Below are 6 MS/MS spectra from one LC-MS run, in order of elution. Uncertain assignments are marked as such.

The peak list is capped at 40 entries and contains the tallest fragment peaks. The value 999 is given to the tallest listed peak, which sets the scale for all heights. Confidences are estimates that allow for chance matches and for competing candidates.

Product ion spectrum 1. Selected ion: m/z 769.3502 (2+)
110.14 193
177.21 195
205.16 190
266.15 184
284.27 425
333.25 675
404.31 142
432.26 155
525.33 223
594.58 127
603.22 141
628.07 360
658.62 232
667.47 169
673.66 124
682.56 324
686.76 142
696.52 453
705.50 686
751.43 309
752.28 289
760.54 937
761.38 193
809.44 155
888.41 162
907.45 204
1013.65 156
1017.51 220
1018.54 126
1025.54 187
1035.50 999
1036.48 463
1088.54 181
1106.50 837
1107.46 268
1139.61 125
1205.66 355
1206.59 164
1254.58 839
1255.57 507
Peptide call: GFQVAPEHHNDHK, carrying a sodium ion in place of a proton (+21.982 Da) at an undetermined site 0.90
Marked peaks: 284.27 [y2], 1035.50 [y8], 1106.50 [y9], 1205.66 [y10], 603.22 [y10++], 667.47 [y11++], 205.16 [b2], 333.25 [b3], 432.26 [b4], 751.43 [b7], 888.41 [b8], 1025.54 [b9], 1139.61 [b10], 1254.58 [b11], 628.07 [b11++], 696.52 [b12++], 266.15 [y2-H2O], 1017.51 [y8-H2O], 1088.54 [y9-H2O], 594.58 [y10-H2O++], 658.62 [y11-H2O++], 177.21 [a2], 404.31 [a4], 760.54 [precursor-H2O++], 110.14 [Imm-H], 1018.54 [y8-H2O 13C], 1036.48 [y8 13C], 1107.46 [y9 13C], 1206.59 [y10 13C], 1255.57 [b11 13C]

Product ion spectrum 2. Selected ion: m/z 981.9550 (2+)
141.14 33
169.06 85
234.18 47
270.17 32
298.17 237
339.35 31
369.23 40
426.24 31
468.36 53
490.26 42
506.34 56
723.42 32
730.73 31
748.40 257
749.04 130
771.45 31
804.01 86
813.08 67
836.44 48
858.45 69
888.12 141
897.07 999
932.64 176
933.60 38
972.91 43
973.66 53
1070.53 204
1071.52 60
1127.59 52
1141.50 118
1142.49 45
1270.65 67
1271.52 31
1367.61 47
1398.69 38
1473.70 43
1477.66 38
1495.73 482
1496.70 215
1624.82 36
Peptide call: no confident match

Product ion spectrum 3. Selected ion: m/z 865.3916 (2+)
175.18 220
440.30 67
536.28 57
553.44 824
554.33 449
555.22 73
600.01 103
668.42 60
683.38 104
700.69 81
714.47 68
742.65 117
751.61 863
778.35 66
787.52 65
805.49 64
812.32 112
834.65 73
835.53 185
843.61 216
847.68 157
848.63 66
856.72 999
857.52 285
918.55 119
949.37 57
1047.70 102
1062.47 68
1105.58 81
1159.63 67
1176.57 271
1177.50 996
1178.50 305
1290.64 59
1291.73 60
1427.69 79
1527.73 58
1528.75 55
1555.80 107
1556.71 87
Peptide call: VETSDEEIHDLHQR plus a sodium ion in place of a proton (+21.982 Da), site not determined 0.90
Marked peaks: 175.18 [y1], 440.30 [y3], 553.44 [y4], 668.42 [y5], 805.49 [y6], 918.55 [y7], 1047.70 [y8], 1176.57 [y9], 700.69 [y11++], 751.61 [y12++], 683.38 [b6], 812.32 [b7], 1062.47 [b9], 1177.50 [b10], 1290.64 [b11], 1427.69 [b12], 714.47 [b12++], 1555.80 [b13], 778.35 [b13++], 787.52 [y6-H2O], 742.65 [y12-H2O++], 536.28 [b5-H2O], 1527.73 [a13], 856.72 [precursor-H2O++], 1178.50 [b10 13C], 1291.73 [b11 13C], 1556.71 [b13 13C]

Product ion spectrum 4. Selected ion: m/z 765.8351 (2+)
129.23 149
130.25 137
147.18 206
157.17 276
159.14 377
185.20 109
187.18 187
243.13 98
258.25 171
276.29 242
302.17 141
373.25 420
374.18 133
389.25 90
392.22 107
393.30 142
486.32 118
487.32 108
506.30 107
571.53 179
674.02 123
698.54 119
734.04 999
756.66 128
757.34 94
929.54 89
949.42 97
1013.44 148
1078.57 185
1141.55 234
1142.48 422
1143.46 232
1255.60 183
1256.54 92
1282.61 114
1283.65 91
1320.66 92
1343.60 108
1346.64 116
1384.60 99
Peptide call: AIDDNM[Oxidation]SLDEIEK plus a sodium ion in place of a proton (+21.982 Da), site not determined 0.90
Marked peaks: 147.18 [y1], 276.29 [y2], 389.25 [y3], 373.25 [y6++], 1346.64 [y11], 674.02 [y11++], 185.20 [b2], 1013.44 [b9], 1142.48 [b10], 1255.60 [b11], 1384.60 [b12], 129.23 [y1-H2O], 258.25 [y2-H2O], 157.17 [a2], 1143.46 [b10 13C], 1256.54 [b11 13C]

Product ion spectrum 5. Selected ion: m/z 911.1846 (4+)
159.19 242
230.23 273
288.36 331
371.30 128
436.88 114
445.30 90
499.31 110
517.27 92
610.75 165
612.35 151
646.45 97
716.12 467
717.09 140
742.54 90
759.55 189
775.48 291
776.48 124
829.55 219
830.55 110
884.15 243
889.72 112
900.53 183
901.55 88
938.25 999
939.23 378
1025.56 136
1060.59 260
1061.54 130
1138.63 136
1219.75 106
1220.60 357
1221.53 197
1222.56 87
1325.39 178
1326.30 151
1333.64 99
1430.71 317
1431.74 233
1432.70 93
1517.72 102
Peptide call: N[Deamidated]NWTLLSYPGAGHLIEPPYSPLC[Carbamidomethyl]C[Carbamidomethyl]ASTTHDLR 0.55 / NN[Deamidated]WTLLSYPGAGHLIEPPYSPLC[Carbamidomethyl]C[Carbamidomethyl]ASTTHDLR 0.35
Positional isomers that this scan does not fully resolve.
Marked peaks under the best match: 288.36 [y2], 742.54 [y6], 829.55 [y7], 900.53 [y8], 1060.59 [y9], 1220.60 [y10], 1333.64 [y11], 1430.71 [y12], 716.12 [y12++], 1517.72 [y13], 759.55 [y13++], 889.72 [y15++], 938.25 [y16++], 1325.39 [y24++], 884.15 [y24+++], 1138.63 [y30+++], 230.23 [b2], 517.27 [b4], 499.31 [b4-H2O], 612.35 [b5-H2O], 159.19 [Imm-W], 901.55 [y8 13C], 1061.54 [y9 13C], 1221.53 [y10 13C], 1431.74 [y12 13C]

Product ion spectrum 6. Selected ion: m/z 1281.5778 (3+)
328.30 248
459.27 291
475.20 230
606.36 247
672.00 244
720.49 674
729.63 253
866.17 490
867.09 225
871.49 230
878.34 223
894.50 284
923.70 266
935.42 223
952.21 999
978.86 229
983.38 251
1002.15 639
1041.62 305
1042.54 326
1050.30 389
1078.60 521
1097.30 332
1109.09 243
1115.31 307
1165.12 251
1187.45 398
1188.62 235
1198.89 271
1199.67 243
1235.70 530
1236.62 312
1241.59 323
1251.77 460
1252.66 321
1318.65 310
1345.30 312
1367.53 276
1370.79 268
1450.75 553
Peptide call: none found

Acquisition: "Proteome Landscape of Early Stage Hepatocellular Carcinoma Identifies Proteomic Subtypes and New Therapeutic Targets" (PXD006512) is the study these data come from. The biological source of the sample is Homo sapiens. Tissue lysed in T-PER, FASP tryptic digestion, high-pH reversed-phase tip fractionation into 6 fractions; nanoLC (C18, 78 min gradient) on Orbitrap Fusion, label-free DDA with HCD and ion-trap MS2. The proteins had been digested by trypsin. Instrument: Orbitrap Fusion, HCD. Fragments were measured at unit resolution, so match them within 0.5 m/z.